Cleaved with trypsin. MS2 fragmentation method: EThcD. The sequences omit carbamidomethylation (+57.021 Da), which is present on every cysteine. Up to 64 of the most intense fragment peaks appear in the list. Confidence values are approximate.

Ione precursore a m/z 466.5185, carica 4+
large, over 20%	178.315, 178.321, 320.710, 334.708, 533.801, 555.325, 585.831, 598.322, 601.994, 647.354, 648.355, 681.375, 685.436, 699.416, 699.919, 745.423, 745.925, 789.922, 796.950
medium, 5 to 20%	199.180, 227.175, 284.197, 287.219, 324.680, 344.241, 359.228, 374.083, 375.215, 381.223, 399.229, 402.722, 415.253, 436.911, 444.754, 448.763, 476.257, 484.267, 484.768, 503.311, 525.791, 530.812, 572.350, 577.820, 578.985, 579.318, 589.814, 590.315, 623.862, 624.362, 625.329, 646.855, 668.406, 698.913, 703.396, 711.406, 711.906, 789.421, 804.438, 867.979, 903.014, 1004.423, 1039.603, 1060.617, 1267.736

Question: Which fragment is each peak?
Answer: 484.267 [y8²⁺]; 533.801 [y9²⁺]; 598.322 [y10²⁺]; 436.911 [y11³⁺]; 711.406 [y12²⁺]; 375.215 [z3]; 503.311 [z4]; 804.438 [z7]; 402.722 [z7²⁺]; 476.257 [z8²⁺]; 525.791 [z9²⁺]; 590.315 [z10²⁺]; 646.855 [z11²⁺]; 703.396 [z12²⁺]; 789.421 [z14²⁺]; 555.325 [b5]; 668.406 [b6]; 334.708 [b6²⁺]; 399.229 [b7²⁺]; 448.763 [b8²⁺]; 287.219 [c2]; 344.241 [c3]; 572.350 [c5]; 685.436 [c6]; 1060.617 [c9]; 530.812 [c9²⁺]; 623.862 [c11²⁺]; 681.375 [c12²⁺]; 745.423 [c13²⁺]; 589.814 [y10-NH3²⁺]; 199.180 [int. LL-CO]; 227.175 [int. LL]; 624.362 [c11²⁺ M+1]; 711.906 [y12²⁺ M+1]; 745.925 [c13²⁺ M+1]; 789.922 [z14²⁺ M+1]

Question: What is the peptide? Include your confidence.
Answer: LRGDLLEVFSVDKFPK (confidence 90%)